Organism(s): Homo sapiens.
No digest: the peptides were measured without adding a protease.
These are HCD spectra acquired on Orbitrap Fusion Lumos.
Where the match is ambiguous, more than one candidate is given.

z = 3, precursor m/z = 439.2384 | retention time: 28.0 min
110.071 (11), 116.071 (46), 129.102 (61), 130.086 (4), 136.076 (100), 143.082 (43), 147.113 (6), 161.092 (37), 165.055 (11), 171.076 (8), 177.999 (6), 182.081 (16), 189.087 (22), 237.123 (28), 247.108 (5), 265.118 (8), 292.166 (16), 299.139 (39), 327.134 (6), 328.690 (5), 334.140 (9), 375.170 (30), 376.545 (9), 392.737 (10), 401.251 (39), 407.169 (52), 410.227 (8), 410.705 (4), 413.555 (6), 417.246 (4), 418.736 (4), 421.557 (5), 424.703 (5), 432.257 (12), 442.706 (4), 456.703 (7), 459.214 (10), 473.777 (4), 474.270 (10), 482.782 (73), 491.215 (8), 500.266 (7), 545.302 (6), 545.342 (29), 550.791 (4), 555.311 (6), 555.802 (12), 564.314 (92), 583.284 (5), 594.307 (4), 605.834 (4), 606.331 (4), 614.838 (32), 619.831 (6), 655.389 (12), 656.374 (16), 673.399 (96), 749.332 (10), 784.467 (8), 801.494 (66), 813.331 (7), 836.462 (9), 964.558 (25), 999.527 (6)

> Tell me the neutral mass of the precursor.
First m/z − 1.00728, then × 3: 1314.693 Da.

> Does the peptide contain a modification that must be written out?
No reportable modification.

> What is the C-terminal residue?
The residue is lysine (K).

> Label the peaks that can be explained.
136.08	immonium Y
673.40	y5
564.31	y8 2+
482.78	y7 2+
801.49	y6
129.10	y1-H2O
401.25	y6 2+
299.14	internal YY-CO
161.09	a2
614.84	y9 2+
545.34	y4
237.12	internal TY-CO
964.56	y7
189.09	b2
656.37	y5-NH3
292.17	internal YK
555.80	y8-NH3 2+
655.39	y5-H2O
432.26	y3
474.27	y7-NH3 2+
392.74	y6-NH3 2+
334.14	b3-H2O
376.55	y8 3+
784.47	y6-NH3
265.12	internal TY
410.23	y9 3+
171.08	b2-H2O
555.31	y8-H2O 2+
147.11	y1
327.13	internal YY
583.28	internal YYKQ
247.11	internal TY-H2O
328.69	y5-NH3 2+
606.33	y9-H2O 2+ isotope
473.78	y7-H2O 2+
130.09	y1-NH3
605.83	y9-H2O 2+

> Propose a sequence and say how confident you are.
1. STYYKQLREK | 0.99